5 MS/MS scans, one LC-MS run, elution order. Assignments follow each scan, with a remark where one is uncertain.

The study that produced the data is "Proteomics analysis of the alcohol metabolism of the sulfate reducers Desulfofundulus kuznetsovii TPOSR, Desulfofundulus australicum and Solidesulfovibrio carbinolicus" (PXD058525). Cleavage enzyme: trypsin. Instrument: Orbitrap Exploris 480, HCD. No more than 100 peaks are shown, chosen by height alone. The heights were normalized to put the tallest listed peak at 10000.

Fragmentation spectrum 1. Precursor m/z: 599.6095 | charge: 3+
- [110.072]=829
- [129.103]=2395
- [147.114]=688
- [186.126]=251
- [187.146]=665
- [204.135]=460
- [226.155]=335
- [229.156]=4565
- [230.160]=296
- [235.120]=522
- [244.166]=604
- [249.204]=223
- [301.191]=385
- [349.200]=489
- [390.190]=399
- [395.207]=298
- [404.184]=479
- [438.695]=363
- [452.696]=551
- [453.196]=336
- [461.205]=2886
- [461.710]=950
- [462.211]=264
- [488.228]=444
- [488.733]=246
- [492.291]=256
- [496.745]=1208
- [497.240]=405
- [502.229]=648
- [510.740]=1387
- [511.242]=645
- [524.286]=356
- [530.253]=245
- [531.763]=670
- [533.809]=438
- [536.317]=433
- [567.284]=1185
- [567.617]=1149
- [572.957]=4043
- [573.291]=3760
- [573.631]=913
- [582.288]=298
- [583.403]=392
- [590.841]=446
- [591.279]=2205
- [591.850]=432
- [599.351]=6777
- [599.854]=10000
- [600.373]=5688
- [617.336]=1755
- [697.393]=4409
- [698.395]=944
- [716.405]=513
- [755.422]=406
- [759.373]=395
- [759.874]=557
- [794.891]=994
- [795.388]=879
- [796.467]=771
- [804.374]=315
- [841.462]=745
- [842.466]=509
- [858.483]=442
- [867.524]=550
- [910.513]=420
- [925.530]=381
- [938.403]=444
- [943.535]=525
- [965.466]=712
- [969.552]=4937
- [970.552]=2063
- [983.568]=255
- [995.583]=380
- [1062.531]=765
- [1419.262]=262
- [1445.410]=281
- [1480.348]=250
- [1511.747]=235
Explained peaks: no ion series assigned
Best hit: none found
Precursor neutral mass: 1795.807 Da

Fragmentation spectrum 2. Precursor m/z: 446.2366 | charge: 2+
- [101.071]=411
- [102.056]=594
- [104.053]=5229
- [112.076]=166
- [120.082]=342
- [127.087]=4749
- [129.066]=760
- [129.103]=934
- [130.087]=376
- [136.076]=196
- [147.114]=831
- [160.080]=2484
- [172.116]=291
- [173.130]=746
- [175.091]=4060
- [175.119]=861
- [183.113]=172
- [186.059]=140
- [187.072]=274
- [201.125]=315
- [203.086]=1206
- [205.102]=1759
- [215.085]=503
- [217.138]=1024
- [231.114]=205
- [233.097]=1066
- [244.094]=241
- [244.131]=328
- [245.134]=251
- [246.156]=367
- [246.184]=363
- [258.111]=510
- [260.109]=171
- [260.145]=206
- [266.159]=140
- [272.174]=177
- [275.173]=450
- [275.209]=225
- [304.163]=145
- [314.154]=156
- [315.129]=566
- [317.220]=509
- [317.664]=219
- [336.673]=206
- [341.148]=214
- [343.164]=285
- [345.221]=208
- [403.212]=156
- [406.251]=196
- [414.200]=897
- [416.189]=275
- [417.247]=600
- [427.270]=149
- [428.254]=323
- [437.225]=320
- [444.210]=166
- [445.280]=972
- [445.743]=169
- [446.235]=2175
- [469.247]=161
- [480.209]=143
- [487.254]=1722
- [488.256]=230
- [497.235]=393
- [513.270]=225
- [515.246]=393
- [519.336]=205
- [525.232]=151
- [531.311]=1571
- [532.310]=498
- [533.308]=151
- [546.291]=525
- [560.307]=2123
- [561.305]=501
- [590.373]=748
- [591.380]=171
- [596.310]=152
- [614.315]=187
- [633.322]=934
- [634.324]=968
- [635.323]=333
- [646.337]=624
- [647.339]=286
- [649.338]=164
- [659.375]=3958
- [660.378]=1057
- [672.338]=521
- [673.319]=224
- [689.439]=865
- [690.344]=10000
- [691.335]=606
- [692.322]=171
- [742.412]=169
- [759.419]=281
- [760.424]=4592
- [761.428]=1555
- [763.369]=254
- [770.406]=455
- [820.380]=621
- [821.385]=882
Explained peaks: 147.114 = y1 +K, 246.184 = y2 +V, 317.220 = y3 +A, 560.307 = y5 +DQ, 659.375 = y6 +V, 760.424 = y7 +T, 233.097 = b2 +MT, 129.103 = y1-H2O, 130.087 = y1-NH3, 427.270 = y4-H2O, 428.254 = y4-NH3, 742.412 = y7-H2O, 215.085 = b2-H2O, 314.154 = b3-H2O, 205.102 = a2, 446.235 = parent^2, 315.129 = internal DQA, 343.164 = internal VDQ, 414.200 = internal VDQA, 444.210 = internal TVDQ, 101.071 = imm Q, 104.053 = imm M, 561.305 = y5+i, 660.378 = y6+i, 761.428 = y7+i
Best hit: MTVDQAVK (prob. 0.95)
Formula: C37H66N10O13S
Error: +6.2 ppm
Protein match: Protein translocase subunit SecD (secD, A0A4P6HNP5)
Precursor neutral mass: 890.459 Da
Probably mixed in: AGEFPDGAK/2 at m/z 446.22, with 129.066 = b2, 258.111 = b3, 275.173 = y3, 487.254 = y5, 634.324 = y6, 763.369 = y7

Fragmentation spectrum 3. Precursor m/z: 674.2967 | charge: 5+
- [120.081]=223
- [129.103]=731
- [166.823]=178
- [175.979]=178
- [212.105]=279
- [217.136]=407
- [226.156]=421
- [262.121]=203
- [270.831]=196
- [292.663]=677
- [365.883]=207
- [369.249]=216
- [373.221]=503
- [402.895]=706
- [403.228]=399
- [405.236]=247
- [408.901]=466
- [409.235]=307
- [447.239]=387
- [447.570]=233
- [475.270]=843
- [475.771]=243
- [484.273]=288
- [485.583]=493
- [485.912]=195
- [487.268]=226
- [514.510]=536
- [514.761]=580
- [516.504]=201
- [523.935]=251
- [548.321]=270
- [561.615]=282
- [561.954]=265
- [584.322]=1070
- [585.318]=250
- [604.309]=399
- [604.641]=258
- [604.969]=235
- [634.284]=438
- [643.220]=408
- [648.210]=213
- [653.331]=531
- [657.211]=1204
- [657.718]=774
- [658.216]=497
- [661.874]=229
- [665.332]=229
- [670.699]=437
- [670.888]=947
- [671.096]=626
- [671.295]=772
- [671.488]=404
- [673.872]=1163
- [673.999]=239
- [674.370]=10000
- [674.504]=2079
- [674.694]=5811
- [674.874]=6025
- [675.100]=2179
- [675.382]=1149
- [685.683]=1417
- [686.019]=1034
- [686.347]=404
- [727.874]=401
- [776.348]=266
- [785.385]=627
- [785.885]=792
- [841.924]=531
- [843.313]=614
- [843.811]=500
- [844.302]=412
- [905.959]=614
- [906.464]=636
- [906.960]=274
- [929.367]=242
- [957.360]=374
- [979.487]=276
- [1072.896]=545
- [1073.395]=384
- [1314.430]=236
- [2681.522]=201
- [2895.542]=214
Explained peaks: no ion series assigned
Best hit: no reliable match
Precursor neutral mass: 3366.447 Da

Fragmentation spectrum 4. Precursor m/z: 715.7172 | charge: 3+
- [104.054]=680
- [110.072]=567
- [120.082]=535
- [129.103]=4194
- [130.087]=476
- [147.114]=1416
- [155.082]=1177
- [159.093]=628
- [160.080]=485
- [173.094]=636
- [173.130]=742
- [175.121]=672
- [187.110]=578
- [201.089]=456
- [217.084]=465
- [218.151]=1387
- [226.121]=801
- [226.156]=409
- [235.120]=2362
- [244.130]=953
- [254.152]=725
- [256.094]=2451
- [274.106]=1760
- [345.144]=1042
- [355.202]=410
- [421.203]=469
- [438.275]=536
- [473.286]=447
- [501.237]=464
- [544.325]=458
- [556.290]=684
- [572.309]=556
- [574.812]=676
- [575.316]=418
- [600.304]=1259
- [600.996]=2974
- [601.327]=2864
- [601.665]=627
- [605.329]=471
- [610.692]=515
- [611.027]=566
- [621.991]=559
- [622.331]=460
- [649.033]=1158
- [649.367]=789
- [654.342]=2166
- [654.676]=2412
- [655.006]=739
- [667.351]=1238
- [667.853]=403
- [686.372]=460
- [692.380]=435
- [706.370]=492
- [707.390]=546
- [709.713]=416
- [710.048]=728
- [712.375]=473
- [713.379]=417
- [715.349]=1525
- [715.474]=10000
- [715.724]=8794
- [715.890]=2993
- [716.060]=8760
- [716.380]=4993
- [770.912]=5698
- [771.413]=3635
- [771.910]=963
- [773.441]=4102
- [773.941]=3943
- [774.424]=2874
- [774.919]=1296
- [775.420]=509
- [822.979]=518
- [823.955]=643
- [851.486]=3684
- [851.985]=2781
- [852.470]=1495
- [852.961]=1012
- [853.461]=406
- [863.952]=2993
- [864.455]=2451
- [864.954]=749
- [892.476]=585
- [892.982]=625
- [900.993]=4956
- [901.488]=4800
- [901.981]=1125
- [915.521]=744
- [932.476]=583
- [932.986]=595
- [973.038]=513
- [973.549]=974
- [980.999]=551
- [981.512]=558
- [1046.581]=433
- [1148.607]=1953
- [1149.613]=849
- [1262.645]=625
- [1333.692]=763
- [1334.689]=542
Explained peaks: 175.121 = y1 +R, 770.912 = y15^2, 863.952 = y16^2 +W, 932.476 = y17^2 +H, 621.991 = y17^3, 980.999 = y18^2 +P, 654.342 = y18^3, 605.329 = b5, 709.713 = parent-H2O^3, 710.048 = parent-NH3^3, 110.072 = imm H, 159.093 = imm W, 622.331 = y17^3+i, 654.676 = y18^3+i, 655.006 = y18^3+2i, 771.413 = y15^2+i, 771.910 = y15^2+2i, 864.455 = y16^2+i, 864.954 = y16^2+2i
Best hit: ALPHWPTTTLGPAAADDVRR (prob. 0.70)
Precursor neutral mass: 2144.130 Da

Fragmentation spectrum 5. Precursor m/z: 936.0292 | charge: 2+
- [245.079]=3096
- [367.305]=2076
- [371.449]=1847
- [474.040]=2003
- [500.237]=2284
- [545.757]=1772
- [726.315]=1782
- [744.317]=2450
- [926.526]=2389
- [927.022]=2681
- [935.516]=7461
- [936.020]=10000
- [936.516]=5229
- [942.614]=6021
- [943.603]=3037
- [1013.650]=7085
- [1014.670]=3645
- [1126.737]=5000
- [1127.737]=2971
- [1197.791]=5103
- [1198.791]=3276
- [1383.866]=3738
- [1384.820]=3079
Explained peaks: no ion series assigned
Best hit: no reliable match
Precursor neutral mass: 1870.044 Da